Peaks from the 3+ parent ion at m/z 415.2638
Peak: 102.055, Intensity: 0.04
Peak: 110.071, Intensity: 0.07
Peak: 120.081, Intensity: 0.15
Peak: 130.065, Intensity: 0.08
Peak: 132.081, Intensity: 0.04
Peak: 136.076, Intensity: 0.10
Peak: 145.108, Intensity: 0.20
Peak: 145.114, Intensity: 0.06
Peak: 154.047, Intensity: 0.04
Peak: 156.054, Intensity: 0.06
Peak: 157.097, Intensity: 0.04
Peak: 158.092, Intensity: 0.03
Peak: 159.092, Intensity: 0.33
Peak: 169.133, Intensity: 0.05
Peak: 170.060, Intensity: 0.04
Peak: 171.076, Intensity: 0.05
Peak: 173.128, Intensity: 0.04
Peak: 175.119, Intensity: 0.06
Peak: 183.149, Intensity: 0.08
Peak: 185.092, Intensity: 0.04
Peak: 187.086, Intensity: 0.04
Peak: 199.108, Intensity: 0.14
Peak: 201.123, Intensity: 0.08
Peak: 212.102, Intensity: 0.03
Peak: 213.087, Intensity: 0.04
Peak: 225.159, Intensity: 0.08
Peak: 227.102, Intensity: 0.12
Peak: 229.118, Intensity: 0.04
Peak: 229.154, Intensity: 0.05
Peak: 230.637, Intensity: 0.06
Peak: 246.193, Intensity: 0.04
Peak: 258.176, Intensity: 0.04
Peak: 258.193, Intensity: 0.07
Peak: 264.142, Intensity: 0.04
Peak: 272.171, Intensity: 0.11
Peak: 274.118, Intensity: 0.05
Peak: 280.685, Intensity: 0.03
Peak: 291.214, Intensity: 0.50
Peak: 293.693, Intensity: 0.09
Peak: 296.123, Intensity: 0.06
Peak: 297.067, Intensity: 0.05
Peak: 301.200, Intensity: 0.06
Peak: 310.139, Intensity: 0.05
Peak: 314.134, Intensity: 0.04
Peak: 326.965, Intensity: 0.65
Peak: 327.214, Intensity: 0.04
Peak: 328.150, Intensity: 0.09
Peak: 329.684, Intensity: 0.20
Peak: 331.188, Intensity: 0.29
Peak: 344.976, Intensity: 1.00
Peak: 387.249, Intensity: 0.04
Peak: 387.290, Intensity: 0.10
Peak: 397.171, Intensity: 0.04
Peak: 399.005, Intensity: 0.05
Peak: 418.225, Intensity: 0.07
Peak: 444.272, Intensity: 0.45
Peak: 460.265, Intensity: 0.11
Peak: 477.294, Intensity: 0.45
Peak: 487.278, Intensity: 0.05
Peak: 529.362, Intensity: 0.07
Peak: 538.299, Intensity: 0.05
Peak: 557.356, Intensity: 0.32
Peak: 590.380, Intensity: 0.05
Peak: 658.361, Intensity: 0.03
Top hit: (+144.10)-WILPLWK(+144.10) 98%
Mods: an iTRAQ 4-plex tag on the N-terminus and an iTRAQ 4-plex tag on K7; Theoretical neutral mass: 1242.7732 Da; Mass error: -2.9 ppm; Matched intensity: 37%; Bonds covered: 6 of 6; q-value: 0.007
Fragment matches:
Peak: 102.055, Intensity: 0.04 "?"
Peak: 110.071, Intensity: 0.07 "?"
Peak: 120.081, Intensity: 0.15 "?"
Peak: 130.065, Intensity: 0.08 "?"
Peak: 132.081, Intensity: 0.04 "?"
Peak: 136.076, Intensity: 0.10 "?"
Peak: 145.108, Intensity: 0.20 "cleaved tag"
Peak: 145.114, Intensity: 0.06 "?"
Peak: 154.047, Intensity: 0.04 "?"
Peak: 156.054, Intensity: 0.06 "?"
Peak: 157.097, Intensity: 0.04 "?"
Peak: 158.092, Intensity: 0.03 "?"
Peak: 159.092, Intensity: 0.33 "imm W"
Peak: 169.133, Intensity: 0.05 "?"
Peak: 170.060, Intensity: 0.04 "?"
Peak: 171.076, Intensity: 0.05 "?"
Peak: 173.128, Intensity: 0.04 "?"
Peak: 175.119, Intensity: 0.06 "?"
Peak: 183.149, Intensity: 0.08 "?"
Peak: 185.092, Intensity: 0.04 "?"
Peak: 187.086, Intensity: 0.04 "?"
Peak: 199.108, Intensity: 0.14 "?"
Peak: 201.123, Intensity: 0.08 "?"
Peak: 212.102, Intensity: 0.03 "?"
Peak: 213.087, Intensity: 0.04 "?"
Peak: 225.159, Intensity: 0.08 "?"
Peak: 227.102, Intensity: 0.12 "?"
Peak: 229.118, Intensity: 0.04 "?"
Peak: 229.154, Intensity: 0.05 "?"
Peak: 230.637, Intensity: 0.06 "y2-17^2"
Peak: 246.193, Intensity: 0.04 "?"
Peak: 258.176, Intensity: 0.04 "?"
Peak: 258.193, Intensity: 0.07 "?"
Peak: 264.142, Intensity: 0.04 "?"
Peak: 272.171, Intensity: 0.11 "?"
Peak: 274.118, Intensity: 0.05 "?"
Peak: 280.685, Intensity: 0.03 "?"
Peak: 291.214, Intensity: 0.50 "y1"
Peak: 293.693, Intensity: 0.09 "?"
Peak: 296.123, Intensity: 0.06 "?"
Peak: 297.067, Intensity: 0.05 "?"
Peak: 301.200, Intensity: 0.06 "?"
Peak: 310.139, Intensity: 0.05 "?"
Peak: 314.134, Intensity: 0.04 "?"
Peak: 326.965, Intensity: 0.65 "?"
Peak: 327.214, Intensity: 0.04 "?"
Peak: 328.150, Intensity: 0.09 "?"
Peak: 329.684, Intensity: 0.20 "?"
Peak: 331.188, Intensity: 0.29 "b1"
Peak: 344.976, Intensity: 1.00 "?"
Peak: 387.249, Intensity: 0.04 "?"
Peak: 387.290, Intensity: 0.10 "?"
Peak: 397.171, Intensity: 0.04 "?"
Peak: 399.005, Intensity: 0.05 "?"
Peak: 418.225, Intensity: 0.07 "?"
Peak: 444.272, Intensity: 0.45 "b2"
Peak: 460.265, Intensity: 0.11 "y2-17"
Peak: 477.294, Intensity: 0.45 "y2"
Peak: 487.278, Intensity: 0.05 "?"
Peak: 529.362, Intensity: 0.07 "a3"
Peak: 538.299, Intensity: 0.05 "?"
Peak: 557.356, Intensity: 0.32 "b3"
Peak: 590.380, Intensity: 0.05 "y3"
Peak: 658.361, Intensity: 0.03 "?"

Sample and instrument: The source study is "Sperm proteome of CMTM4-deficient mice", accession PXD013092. The sample was taken from Mus musculus. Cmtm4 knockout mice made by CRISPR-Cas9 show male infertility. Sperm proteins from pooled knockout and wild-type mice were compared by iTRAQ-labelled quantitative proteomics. Sample details: material: sperm; itraq mix: Cmtm4 knockout and wild type. The digestion used trypsin. Run on Q Exactive.